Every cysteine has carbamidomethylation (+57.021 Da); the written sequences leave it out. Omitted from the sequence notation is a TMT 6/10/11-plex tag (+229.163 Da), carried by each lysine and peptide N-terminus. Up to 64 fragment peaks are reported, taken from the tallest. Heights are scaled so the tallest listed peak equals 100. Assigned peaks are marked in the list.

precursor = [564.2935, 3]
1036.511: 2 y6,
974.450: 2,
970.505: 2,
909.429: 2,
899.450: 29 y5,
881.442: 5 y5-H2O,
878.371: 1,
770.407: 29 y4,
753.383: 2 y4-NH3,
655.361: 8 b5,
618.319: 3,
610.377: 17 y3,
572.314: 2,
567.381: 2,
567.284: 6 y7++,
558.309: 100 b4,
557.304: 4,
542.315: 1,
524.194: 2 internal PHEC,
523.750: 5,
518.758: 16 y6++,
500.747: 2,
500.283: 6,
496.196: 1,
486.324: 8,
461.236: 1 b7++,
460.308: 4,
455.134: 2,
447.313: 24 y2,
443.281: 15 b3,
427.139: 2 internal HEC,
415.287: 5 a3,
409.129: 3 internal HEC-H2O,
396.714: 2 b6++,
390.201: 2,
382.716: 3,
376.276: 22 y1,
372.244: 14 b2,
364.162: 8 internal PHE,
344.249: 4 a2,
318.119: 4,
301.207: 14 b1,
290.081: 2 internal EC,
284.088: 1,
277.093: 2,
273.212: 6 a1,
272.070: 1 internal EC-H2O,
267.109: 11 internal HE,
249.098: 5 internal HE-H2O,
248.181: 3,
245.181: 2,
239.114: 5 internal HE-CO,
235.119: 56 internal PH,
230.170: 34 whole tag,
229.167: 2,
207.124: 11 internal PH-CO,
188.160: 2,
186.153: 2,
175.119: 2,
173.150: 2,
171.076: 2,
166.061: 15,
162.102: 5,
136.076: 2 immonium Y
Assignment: AAADPHECYAK
Est. probability: 0.99
Precursor error: +2.1 ppm
Explained intensity: 83%
Bonds covered: 10 of 10
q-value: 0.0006
Protein match: Albumin (ALB, P02768)
Species: Homo sapiens
Neutral mass: 1689.859 Da
Order taken from the database: none

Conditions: The sample material stems from Homo sapiens. Sample conditions: material: lung tissue; clinical group: never-smoker lung adenocarcinoma without EGFR or ALK alteration; extract: tryptic peptides, high-pH reversed-phase fraction, global proteome; fraction: 1. Proteins were cut into peptides with trypsin. Acquisition: HCD on Q Exactive.